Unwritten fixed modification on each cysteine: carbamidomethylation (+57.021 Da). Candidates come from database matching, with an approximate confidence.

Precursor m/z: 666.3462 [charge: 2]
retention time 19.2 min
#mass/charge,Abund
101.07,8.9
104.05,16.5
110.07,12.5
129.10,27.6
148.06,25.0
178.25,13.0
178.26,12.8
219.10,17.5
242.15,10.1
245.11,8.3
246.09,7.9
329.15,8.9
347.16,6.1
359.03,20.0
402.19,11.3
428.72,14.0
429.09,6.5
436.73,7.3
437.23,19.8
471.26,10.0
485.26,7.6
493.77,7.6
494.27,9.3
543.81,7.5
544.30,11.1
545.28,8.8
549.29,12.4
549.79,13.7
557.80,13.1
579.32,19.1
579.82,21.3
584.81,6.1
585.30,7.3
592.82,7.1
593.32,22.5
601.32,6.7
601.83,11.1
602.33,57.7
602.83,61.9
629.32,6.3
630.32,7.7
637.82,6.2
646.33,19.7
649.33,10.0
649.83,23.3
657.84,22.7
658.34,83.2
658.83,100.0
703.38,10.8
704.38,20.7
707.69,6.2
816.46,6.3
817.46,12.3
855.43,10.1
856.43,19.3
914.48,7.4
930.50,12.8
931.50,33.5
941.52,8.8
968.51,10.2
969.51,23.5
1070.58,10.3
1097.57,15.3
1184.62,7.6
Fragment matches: 148.06 is y1 +E, 219.10 is y2 +A, 347.16 is y3 +Q, 703.38 is y6 +SRL, 816.46 is y7 +I, 930.50 is y8 +N, 543.81 is y9^2 +R, 246.09 is b2 +MN, 402.19 is b3 +R, 629.32 is b5 +NI, 436.73 is b7^2 +SR, 592.82 is b10^2 +LQA, 329.15 is y3-H2O, 855.43 is b7-NH3, 968.51 is b8-NH3, 601.32 is a5, 101.07 is Imm-Q, 104.05 is Imm-M
Peptide matches:
- MNRNISRLQAE (high, 99%)
PTMs: none
Molecular formula: C53H94N20O18S
Precursor error: +0.2 ppm
Share of listed intensity explained: 18%
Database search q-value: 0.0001
From protein: Keratin, type II cytoskeletal 8 (KRT8, P05787)
Protein positions: 310-320
Taxon: Homo sapiens
Measured neutral mass: 1330.678 Da

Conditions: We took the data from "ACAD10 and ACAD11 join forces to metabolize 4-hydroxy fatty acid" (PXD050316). Species sampled: Homo sapiens. HA/SBP-tagged ACAD10 affinity-purified from HepG2 lysate with anti-HA or streptavidin beads; S-Trap digestion with trypsin/LysC; nano-LC reversed-phase C18 gradient; Orbitrap Fusion Lumos DDA with HCD, Orbitrap MS1/MS2; Proteome Discoverer Sequest search. Sample conditions: material: cell lysate affinity pull-down; extract: anti-HA pull-down. Mass spectrometer: Orbitrap Fusion Lumos. Fragmentation method: HCD.